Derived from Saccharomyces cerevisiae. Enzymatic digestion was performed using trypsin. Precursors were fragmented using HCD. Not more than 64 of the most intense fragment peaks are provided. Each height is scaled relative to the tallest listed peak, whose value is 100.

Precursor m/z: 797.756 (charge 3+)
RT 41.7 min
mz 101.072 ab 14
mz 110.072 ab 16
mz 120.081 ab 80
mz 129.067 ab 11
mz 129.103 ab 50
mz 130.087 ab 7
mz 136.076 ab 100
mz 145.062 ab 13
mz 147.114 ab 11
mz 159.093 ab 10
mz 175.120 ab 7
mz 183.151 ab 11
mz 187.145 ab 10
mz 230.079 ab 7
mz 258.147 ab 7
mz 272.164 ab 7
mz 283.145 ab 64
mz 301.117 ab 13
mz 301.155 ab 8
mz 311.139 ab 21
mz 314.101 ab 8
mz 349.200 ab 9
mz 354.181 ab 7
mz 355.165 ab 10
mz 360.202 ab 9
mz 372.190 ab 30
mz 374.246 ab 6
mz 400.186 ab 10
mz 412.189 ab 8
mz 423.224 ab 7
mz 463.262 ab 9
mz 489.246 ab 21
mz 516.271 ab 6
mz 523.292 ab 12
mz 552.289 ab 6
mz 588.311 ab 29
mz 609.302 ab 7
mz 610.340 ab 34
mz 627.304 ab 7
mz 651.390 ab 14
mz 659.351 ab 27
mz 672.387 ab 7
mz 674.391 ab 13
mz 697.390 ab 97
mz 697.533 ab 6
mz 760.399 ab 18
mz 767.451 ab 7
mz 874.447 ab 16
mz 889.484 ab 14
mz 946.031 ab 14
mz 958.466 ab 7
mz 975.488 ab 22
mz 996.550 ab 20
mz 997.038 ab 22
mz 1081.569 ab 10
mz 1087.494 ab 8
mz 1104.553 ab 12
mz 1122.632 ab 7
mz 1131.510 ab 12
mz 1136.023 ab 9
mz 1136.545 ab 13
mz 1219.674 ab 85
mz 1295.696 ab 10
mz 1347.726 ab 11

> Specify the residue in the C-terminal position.
Lysine (K).

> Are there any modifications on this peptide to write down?
Yes. Modification(s): deamidation on N3.

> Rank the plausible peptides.
AGN(deam)GVTLEDSVKPPSQIPPEVQK 0.95

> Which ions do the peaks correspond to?
| m/z | ion |
|---|---|
| 101.072 | a2 |
| 129.067 | b2 |
| 129.103 | y1-H2O |
| 130.087 | y1-NH3 |
| 147.114 | y1 |
| 230.079 | internal GN(deam)G |
| 258.147 | y2-NH3 |
| 301.117 | b4 |
| 349.200 | y6²⁺ |
| 372.190 | a5 |
| 374.246 | y3 |
| 400.186 | b5 |
| 423.224 | internal PPEV |
| 523.292 | internal PPSQI |
| 610.340 | y11²⁺ |
| 674.391 | y12²⁺ |
| 697.390 | y6 |
| 767.451 | y14²⁺ |
| 889.484 | y16²⁺ |
| 946.031 | y17²⁺ |
| 996.550 | y18²⁺ |
| 1122.632 | y10 |
| 1219.674 | y11 |